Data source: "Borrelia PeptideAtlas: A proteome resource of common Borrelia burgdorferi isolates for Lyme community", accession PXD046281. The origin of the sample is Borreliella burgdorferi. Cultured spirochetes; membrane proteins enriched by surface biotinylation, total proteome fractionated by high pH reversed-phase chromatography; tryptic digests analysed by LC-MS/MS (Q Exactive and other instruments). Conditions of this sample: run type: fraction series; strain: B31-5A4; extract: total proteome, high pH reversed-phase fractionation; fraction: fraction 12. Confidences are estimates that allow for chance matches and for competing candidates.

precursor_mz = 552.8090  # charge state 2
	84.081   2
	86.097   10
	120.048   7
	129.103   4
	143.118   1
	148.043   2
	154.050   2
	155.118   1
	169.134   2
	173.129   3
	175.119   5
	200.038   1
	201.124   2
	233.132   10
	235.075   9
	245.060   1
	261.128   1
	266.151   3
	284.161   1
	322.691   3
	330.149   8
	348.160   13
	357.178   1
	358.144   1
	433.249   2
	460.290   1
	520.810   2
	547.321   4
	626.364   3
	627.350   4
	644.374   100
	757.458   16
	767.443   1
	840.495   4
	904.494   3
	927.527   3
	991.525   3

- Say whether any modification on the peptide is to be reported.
  Yes. What should be reported: oxidation on M3.

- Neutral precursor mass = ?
  Mass (neutral) 1103.603 Da, computed as (m/z − 1.00728) × 2.

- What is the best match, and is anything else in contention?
  - LSM[+15.9949]IPSATLR (99%)

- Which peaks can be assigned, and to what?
  86.097	imm. L/I
173.129	a2
175.119	y1
201.124	b2
233.132	int M[+15.9949]I-CO
235.075	int SM[+15.9949]
261.128	int M[+15.9949]I
284.161	b3-CH4SO
322.691	y6^2+
330.149	b3-H2O
348.160	b3
357.178	int PSAT
460.290	y4
520.810	parent-CH4SO^2+
547.321	y5
626.364	y6-H2O
627.350	y6-NH3
644.374	y6
757.458	y7
840.495	y8-CH4SO
904.494	y8
927.527	y9-CH4SO
991.525	y9

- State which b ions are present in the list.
  b2 and b3.

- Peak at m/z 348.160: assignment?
  m/z 348.160 is b3: the first 3 residues (LSM), charge 1+.

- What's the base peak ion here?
  Identity of m/z 644.374: y6 - the last 6 residues (PSATLR), charge 1+.